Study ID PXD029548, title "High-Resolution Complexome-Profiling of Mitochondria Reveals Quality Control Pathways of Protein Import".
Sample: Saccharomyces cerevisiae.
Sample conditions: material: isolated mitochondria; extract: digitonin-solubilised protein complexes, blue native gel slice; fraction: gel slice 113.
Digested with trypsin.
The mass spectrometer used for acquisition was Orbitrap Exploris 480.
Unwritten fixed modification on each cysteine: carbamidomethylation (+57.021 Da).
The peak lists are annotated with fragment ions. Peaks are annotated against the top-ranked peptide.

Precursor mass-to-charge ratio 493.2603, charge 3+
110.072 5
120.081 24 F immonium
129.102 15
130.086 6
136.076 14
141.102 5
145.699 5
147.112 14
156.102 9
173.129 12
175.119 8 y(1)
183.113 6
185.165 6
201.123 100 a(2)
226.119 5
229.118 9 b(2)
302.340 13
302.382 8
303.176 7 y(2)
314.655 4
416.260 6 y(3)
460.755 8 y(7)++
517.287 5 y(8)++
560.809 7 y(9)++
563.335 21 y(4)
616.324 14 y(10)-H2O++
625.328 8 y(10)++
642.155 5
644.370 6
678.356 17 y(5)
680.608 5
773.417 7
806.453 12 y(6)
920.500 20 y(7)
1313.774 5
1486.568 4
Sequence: DIESINKDFLQR
Match confidence: very high
Modifications: none
Elemental formula: C64H104N18O22
Calculated monoisotopic mass: 1476.7573 Da
Mass error: +1.2 ppm
Backbone bonds with an ion: 10 of 11
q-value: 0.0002
Order not fixed by the main ion series: D1-I2